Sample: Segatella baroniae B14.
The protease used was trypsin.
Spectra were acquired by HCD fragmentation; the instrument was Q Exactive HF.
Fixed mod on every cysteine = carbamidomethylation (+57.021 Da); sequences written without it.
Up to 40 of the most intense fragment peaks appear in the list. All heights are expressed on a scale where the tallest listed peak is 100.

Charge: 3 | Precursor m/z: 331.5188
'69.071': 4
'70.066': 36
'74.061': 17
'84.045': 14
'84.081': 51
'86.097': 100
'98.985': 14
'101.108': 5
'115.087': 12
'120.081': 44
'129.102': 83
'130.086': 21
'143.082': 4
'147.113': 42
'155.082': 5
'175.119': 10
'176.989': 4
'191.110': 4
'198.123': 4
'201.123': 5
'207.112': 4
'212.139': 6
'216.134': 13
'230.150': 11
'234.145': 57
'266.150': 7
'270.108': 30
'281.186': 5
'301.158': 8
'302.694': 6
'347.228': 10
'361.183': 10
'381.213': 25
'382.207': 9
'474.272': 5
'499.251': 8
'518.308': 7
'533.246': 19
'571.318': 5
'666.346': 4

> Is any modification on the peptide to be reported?
No, none to report.

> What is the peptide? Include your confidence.
1. TKPGDLFSK, almost certain, 99%

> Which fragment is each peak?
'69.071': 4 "n/a"
'70.066': 36 "imm. P"
'74.061': 17 "y1^2"
'84.045': 14 "n/a"
'84.081': 51 "imm. K-NH3"
'86.097': 100 "imm. L/I"
'98.985': 14 "n/a"
'101.108': 5 "imm. K"
'115.087': 12 "n/a"
'120.081': 44 "imm. F"
'129.102': 83 "y1-H2O"
'130.086': 21 "y1-NH3"
'143.082': 4 "n/a"
'147.113': 42 "y1"
'155.082': 5 "internal PG"
'175.119': 10 "n/a"
'176.989': 4 "n/a"
'191.110': 4 "y3^2"
'198.123': 4 "n/a"
'201.123': 5 "n/a"
'207.112': 4 "n/a"
'212.139': 6 "b2-H2O"
'216.134': 13 "y2-H2O"
'230.150': 11 "b2"
'234.145': 57 "y2"
'266.150': 7 "n/a"
'270.108': 30 "internal PGD"
'281.186': 5 "n/a"
'301.158': 8 "n/a"
'302.694': 6 "n/a"
'347.228': 10 "n/a"
'361.183': 10 "n/a"
'381.213': 25 "y3"
'382.207': 9 "y7^2"
'474.272': 5 "n/a"
'499.251': 8 "b5"
'518.308': 7 "n/a"
'533.246': 19 "n/a"
'571.318': 5 "n/a"
'666.346': 4 "y6"

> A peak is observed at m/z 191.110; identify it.
The peak at m/z 191.110 belongs to y3^2, i.e. the last 3 residues (FSK), charge 2+.

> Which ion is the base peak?
The peak at m/z 86.097 comes from imm. L/I, that is, the immonium ion of leucine or isoleucine.